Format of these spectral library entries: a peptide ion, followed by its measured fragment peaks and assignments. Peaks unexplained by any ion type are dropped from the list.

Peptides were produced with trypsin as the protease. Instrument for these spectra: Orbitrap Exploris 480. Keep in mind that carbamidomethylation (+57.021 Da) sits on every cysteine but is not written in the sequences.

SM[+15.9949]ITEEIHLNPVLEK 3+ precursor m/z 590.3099
110.071 54 imm H
129.102 80 y1-H2O
130.086 35 y1-NH3
147.113 64 y1
171.076 34 b2-CH4SO
235.075 78 b2
258.145 28 y2-H2O
276.155 24 y2
360.140 21 internal TEE
389.240 29 y3
585.362 40 y5
699.405 43 y6
759.415 24 y13-NH3++
812.487 56 y7
949.545 83 y8
1062.630 34 y9
1120.561 18 b10-CH4SO
1191.676 16 y10
1320.721 28 y11
1421.762 100 y12
1534.846 76 y13
Chance of being right: 99%

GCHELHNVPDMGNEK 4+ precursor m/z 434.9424
110.071 23 imm H
129.102 25 y1-H2O
130.086 9 y1-NH3
147.113 17 y1
258.145 10 y2-H2O
276.156 6 y2
447.220 40 y4
578.260 10 y5
693.282 5 y6
734.303 25 b6
848.346 100 b7
919.422 35 a8
947.413 55 b8
1159.494 8 b10
Chance of being right: 99%